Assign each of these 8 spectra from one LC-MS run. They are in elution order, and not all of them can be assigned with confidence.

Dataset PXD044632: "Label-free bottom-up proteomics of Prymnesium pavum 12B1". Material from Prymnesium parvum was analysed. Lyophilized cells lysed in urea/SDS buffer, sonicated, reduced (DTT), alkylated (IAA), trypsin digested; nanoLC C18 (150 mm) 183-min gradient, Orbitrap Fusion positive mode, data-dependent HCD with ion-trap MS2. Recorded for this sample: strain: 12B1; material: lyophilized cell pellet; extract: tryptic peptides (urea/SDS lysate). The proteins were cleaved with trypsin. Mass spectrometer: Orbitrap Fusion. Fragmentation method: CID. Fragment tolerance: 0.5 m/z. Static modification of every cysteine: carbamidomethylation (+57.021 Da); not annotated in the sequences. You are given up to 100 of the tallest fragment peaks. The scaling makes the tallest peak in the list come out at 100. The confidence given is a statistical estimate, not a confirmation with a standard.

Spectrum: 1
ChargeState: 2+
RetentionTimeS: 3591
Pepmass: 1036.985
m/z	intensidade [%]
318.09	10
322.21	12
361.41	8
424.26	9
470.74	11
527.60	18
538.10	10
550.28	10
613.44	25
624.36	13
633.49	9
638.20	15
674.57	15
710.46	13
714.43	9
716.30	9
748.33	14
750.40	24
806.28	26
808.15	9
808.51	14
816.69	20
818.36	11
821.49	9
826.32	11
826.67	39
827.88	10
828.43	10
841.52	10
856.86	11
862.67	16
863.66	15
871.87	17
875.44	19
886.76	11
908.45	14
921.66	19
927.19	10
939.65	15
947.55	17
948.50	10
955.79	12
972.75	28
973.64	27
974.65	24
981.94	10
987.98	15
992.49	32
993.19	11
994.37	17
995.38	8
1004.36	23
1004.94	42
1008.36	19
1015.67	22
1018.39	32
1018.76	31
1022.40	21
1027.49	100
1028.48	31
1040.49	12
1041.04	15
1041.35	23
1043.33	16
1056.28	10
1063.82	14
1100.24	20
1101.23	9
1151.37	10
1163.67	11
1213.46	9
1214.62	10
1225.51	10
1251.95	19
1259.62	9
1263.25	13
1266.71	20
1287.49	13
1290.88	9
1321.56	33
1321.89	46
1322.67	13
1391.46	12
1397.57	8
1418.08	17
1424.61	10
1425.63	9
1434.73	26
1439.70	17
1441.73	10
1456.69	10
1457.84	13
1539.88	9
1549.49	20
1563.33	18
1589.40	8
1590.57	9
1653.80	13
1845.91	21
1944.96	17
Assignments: 318.09 is y3 +GNK; 908.45 is y9; 1022.40 is y10 +N; 1151.37 is y11 +E; 1321.89 is y13 +GL; 1434.73 is y14 +L; 1549.49 is y15 +D; 875.44 is y17 2+ +VT; 638.20 is b6; 808.51 is b8 +LG; 1391.46 is b14; 1004.36 is y10-H2O; 1027.49 is precursor-H2O 2+
Peptide: HANVTDLGLENAGVEM(ox)SGNK via the M+1 peak
Probability: 99%
Bonds covered: 10 of 19; Residues the ladder does not order: H1-N3, V4-T5, A12-V14, E15-S17, G18-K20

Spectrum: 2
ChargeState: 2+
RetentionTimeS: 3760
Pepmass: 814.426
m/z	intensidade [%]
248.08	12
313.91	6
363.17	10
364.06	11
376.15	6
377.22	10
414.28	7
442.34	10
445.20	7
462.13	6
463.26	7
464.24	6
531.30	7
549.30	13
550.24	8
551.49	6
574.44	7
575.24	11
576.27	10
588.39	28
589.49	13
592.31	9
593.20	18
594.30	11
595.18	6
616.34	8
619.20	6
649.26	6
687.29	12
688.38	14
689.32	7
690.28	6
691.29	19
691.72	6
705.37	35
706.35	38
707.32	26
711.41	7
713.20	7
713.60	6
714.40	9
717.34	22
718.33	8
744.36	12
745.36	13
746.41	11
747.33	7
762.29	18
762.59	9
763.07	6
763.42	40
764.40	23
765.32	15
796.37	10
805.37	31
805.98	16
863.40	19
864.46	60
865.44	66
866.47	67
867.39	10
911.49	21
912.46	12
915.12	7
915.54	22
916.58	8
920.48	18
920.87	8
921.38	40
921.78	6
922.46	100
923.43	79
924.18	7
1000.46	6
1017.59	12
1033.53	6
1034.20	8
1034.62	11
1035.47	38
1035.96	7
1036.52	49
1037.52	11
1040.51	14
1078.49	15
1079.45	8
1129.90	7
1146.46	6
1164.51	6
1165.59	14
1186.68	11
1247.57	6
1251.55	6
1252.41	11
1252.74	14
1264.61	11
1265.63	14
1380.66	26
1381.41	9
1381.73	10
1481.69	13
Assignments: 248.08 is y2 +TK; 588.39 is y6; 717.34 is y7 +E; 915.54 is y9 +VV; 1186.68 is y12 +GDV; 714.40 is y14 2+ +IQ; 442.34 is b4; 911.49 is b9; 1040.51 is b10 +E; 1380.66 is b14; 1481.69 is b15 +T; 705.37 is y14-H2O 2+; 414.28 is a4; 805.37 is precursor-H2O 2+; 589.49 is y6 isotope; 718.33 is y7 isotope; 912.46 is b9 isotope; 916.58 is y9 isotope
Peptide: AEIQGDVVVEPVSGTK
Probability: 98%
Bonds covered: 7 of 15; Residues the ladder does not order: A1-E2, I3-Q4, G5-V7, P11-G14

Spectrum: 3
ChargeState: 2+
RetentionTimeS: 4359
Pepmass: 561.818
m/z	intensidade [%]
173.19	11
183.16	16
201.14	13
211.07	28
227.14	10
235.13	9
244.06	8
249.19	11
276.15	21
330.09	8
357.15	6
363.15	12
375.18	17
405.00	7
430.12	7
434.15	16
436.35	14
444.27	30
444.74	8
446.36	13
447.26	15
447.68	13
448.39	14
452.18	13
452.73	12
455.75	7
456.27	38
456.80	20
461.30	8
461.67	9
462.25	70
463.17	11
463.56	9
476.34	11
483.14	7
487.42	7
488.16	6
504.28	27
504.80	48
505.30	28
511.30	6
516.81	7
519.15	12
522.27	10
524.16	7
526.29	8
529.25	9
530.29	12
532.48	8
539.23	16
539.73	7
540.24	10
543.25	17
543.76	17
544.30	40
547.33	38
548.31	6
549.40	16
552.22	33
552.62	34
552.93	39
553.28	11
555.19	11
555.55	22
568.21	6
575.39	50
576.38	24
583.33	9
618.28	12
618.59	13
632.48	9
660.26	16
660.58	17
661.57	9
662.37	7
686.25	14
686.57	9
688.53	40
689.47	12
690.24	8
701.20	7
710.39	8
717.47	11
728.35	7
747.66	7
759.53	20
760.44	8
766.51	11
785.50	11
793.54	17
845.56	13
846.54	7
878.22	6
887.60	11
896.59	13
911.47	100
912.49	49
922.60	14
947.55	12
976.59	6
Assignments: 276.15 is y2 +TR; 375.18 is y3 +V; 462.25 is y4 +S; 575.39 is y5 +L; 688.53 is y6 +L; 759.53 is y7 +A; 887.60 is y8 +Q; 444.27 is y8 2+; 235.13 is b2 +FS; 363.15 is b3 +Q; 434.15 is b4 +A; 547.33 is b5 +L; 660.58 is b6 +L; 947.55 is b9 +SVT; 357.15 is y3-H2O; 529.25 is b5-H2O; 530.29 is b5-NH3; 552.62 is precursor-H2O 2+; 463.17 is y4 isotope; 548.31 is b5 isotope; 576.38 is y5 isotope; 661.57 is b6 isotope; 689.47 is y6 isotope; 760.44 is y7 isotope
Peptide: FSQALLSVTR via the M+1 peak
Probability: 99%
Bonds covered: 8 of 9; Residues the ladder does not order: F1-S2

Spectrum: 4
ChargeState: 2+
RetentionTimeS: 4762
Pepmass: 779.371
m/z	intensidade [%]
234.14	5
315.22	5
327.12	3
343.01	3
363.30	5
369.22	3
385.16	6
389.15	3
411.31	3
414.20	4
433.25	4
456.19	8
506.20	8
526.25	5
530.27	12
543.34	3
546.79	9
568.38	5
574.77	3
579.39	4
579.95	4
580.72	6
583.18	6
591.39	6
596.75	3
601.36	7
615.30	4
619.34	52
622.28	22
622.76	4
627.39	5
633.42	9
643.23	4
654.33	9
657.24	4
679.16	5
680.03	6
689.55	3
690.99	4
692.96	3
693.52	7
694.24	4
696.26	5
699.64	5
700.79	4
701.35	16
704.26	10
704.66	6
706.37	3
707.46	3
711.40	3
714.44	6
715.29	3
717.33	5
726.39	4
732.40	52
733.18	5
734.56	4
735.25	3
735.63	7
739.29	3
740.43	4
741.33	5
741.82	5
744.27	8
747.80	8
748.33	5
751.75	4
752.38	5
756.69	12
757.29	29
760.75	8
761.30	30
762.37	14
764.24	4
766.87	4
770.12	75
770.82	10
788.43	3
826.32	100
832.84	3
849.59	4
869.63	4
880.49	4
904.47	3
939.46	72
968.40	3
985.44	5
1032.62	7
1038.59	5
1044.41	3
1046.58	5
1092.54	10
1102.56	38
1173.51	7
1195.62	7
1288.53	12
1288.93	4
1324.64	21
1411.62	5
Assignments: 234.14 is y2 +SK; 363.30 is y3 +E; 526.25 is y4 +Y; 654.33 is y5 +Q; 711.40 is y6 +G; 826.32 is y7 +N(deam); 939.46 is y8 +I; 1102.56 is y9 +Y; 1173.51 is y10 +A; 1288.53 is y11 +D; 701.35 is y12 2+ +I; 385.16 is b4; 456.19 is b5 +A; 619.34 is b6 +Y; 732.40 is b7 +I; 904.47 is b9 +N(deam)G; 1032.62 is b10 +Q; 1195.62 is b11 +Y; 1324.64 is b12 +E; 1411.62 is b13 +S; 601.36 is b6-H2O; 714.44 is b7-H2O; 591.39 is a6; 770.12 is precursor-H2O 2+; 715.29 is b7-H2O isotope
Peptide: GVIDAYIN(deam)GQYESK
Probability: 99%
Bonds covered: 12 of 13; Residues the ladder does not order: G1-V2

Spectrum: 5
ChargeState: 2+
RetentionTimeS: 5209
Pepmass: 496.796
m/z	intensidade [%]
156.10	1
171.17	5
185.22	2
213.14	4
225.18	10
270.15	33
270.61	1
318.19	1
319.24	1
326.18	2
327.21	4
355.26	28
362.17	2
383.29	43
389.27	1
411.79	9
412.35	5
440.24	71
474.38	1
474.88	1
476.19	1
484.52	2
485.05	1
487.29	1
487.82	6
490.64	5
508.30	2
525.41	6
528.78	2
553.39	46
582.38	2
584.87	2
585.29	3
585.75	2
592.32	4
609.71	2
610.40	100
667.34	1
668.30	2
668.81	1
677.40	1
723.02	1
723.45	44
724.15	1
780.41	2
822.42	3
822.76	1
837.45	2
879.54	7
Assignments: 213.14 is y2 +GH; 326.18 is y3 +L; 440.24 is y5 +GG; 723.45 is y8 +IGL; 822.42 is y9 +V; 411.79 is y9 2+; 879.54 is y10 +G; 171.17 is b2 +IG; 270.15 is b3 +V; 780.41 is b9; 837.45 is b10 +G; 355.26 is a4; 525.41 is a6; 383.29 is b4 or y4; 553.39 is y6 or b6; 610.40 is y7 or b7; 487.82 is precursor-H2O 2+
Peptide: IGVIGLGGLGH
Probability: 99%
Bonds covered: 7 of 10; Residues the ladder does not order: I4-L6

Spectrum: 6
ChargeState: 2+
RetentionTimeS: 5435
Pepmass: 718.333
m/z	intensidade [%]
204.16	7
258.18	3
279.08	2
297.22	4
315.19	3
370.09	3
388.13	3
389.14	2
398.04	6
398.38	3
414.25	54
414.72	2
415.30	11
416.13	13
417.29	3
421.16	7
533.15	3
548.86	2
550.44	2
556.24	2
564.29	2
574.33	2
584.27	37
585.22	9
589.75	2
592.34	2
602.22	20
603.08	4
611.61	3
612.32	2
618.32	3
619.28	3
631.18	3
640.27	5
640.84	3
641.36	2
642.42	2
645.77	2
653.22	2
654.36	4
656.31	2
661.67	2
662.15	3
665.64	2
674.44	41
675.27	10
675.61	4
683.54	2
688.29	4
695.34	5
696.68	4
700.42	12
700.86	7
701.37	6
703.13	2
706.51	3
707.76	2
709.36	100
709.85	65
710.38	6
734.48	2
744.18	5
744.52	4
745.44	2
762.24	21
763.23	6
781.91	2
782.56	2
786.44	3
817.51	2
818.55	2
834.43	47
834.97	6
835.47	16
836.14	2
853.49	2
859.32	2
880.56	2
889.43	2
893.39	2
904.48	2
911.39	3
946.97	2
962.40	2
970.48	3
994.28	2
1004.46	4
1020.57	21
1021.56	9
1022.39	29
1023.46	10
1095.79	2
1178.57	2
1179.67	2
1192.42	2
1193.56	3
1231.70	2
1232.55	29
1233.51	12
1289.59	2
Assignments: 204.16 is y2 +GK; 414.25 is y4 +PI; 674.44 is y6 +PY; 834.43 is y7 +C; 1020.57 is y8 +W; 1178.57 is y10 +GT; 589.75 is y10 2+; 640.27 is y11 2+ +T; 258.18 is b2 +(fo)-QT; 315.19 is b3 +G; 416.13 is b4 +T; 602.22 is b5 +W; 762.24 is b6 +C; 859.32 is b7 +P; 1022.39 is b8 +Y; 1232.55 is b10 +PI; 1289.59 is b11 +G; 584.27 is b5-H2O; 744.18 is b6-H2O; 1004.46 is b8-H2O; 388.13 is a4; 574.33 is a5; 709.36 is precursor-H2O 2+; 417.29 is b4 isotope; 603.08 is b5 isotope; 675.27 is y6 isotope; 763.23 is b6 isotope; 1021.56 is y8 isotope; 1023.46 is b8 isotope; 1179.67 is y10 isotope; 1233.51 is b10 isotope
Peptide: (fo)-QTGTWCPYPIGK
Probability: 90%
Bonds covered: 10 of 11; Residues the ladder does not order: P9-I10

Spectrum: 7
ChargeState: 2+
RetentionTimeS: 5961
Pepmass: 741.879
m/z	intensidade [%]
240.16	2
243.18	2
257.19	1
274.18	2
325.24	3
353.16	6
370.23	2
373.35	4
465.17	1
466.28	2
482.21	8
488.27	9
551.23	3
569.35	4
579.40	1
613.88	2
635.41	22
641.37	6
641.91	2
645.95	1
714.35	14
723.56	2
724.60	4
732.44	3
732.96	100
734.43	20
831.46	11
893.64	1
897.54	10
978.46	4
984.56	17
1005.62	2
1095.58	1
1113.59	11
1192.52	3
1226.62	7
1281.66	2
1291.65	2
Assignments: 466.28 is y4; 579.40 is y5 +I; 1005.62 is y10; 641.37 is y12 2+ +FE; 373.35 is y7-H2O 2+; 1113.59 is b11-H2O; 732.44 is precursor-H2O 2+
Peptide: TVFEGGQALIDGFK via the M+1 peak
Probability: 40%
Other contenders: none of these [60%]

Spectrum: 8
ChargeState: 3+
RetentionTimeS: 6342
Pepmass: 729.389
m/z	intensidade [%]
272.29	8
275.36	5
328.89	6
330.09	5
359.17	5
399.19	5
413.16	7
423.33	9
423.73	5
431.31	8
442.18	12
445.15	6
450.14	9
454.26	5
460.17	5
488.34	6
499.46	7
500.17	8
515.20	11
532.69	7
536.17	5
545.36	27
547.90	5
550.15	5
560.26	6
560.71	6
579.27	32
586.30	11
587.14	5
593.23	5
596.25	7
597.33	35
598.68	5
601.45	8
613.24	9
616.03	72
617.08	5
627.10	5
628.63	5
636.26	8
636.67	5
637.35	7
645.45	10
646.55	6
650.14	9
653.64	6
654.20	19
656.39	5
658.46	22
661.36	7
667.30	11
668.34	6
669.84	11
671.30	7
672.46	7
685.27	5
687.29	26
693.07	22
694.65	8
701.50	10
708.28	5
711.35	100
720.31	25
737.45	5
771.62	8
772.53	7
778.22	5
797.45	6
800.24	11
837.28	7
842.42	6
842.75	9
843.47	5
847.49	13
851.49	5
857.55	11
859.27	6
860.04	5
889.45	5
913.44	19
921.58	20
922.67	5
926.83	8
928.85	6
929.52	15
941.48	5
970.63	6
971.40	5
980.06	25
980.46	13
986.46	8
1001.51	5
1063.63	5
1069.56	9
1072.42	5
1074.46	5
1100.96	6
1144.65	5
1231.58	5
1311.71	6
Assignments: 272.29 is y2 +PR; 442.18 is y4 +LG; 586.30 is y6 +SG; 687.29 is y7 +T; 847.49 is y8 +C; 1074.46 is y10 +NL; 672.46 is y13 2+ +GIV; 980.06 is y19 2+; 454.26 is b4; 842.42 is b8; 613.24 is b12 2+; 669.84 is b13 2+ +L; 800.24 is b15 2+ +CT; 857.55 is y17-H2O 2+; 587.14 is y6 isotope
Peptide: LINIASETGIVNLCTSGLGPR via the M+1 peak
Probability: 98%
Bonds covered: 10 of 20; Residues the ladder does not order: N3-I4, A5-T8, G9-V11, S16-G17, L18-G19, P20-R21